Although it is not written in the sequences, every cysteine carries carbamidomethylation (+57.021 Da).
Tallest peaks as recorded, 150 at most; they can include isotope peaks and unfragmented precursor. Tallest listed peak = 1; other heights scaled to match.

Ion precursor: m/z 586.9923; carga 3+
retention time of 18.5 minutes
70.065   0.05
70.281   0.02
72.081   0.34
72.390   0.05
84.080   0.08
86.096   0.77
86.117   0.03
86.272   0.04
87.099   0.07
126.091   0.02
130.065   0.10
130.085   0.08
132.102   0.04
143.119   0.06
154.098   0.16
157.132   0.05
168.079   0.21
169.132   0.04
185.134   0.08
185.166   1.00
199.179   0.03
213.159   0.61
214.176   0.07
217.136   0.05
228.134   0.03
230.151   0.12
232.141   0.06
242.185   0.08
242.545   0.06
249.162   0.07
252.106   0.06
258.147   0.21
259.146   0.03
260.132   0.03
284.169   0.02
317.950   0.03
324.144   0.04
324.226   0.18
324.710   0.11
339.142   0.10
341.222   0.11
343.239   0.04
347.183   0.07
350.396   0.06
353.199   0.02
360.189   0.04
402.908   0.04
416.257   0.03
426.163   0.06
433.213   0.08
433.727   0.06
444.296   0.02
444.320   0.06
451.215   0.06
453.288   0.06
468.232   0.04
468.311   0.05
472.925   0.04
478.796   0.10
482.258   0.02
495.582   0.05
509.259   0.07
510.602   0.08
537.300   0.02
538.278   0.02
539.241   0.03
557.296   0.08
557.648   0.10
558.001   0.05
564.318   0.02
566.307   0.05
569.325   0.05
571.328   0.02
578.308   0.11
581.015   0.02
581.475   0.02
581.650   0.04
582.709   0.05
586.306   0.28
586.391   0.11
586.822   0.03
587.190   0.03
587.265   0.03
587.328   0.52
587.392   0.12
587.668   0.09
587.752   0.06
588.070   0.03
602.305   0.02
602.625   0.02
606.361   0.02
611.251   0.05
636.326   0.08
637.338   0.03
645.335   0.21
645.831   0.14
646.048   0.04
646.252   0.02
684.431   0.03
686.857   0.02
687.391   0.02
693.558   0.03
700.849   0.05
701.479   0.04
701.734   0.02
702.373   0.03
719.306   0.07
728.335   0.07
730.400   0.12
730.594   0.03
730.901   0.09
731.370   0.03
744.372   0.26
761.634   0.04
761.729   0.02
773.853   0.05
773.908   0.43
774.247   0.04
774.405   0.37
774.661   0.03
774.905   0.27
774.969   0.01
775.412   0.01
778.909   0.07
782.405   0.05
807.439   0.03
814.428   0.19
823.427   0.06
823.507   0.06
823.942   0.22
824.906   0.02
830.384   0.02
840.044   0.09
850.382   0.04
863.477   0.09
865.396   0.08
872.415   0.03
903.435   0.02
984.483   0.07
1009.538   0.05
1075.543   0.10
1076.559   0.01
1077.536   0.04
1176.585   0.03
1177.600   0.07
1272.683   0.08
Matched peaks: 728.335 [y5] | 865.396 [y6] | 1075.543 [y8] | 538.278 [y8 2+] | 1176.585 [y9] | 645.335 [y10 2+] | 730.400 [y12 2+] | 773.908 [y13 2+] | 823.427 [y14 2+] | 213.159 [b2] | 684.431 [b7] | 130.085 [y1-NH3] | 258.147 [y2-H2O] | 636.326 [y10-H2O 2+] | 814.428 [y14-H2O 2+] | 185.166 [a2] | 324.144 [internal-HW] | 70.065 [P immonium] | 72.081 [V immonium] | 84.080 [K-NH3 immonium] | 86.096 [L/I immonium] | 87.099 [L/I immonium iso1] | 645.831 [y10 2+ iso1] | 730.901 [y12 2+ iso1] | 774.405 [y13 2+ iso1] | 774.905 [y13 2+ iso2] | 775.412 [y13 2+ iso3]
Putative IDs:
1. IVSGIITPIHEHWEK | 0.99
Precursor error: +4.9 ppm; Backbone bonds with an ion: 8 of 14; Protein match: Proteasome inhibitor PI31 subunit (PSMF1, F6YY33); Protein's organism: Equus caballus; Residues whose order the peaks leave open: G4-I5, P8-I9, E11-K15

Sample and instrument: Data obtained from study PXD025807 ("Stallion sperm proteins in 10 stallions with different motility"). Derived from Equus caballus. Sample details: material: spermatozoa; method: reversed-phase UHPLC, positive ESI, Q-TOF, auto MS/MS, label-free. The protease used was trypsin. The method of fragmentation was CID.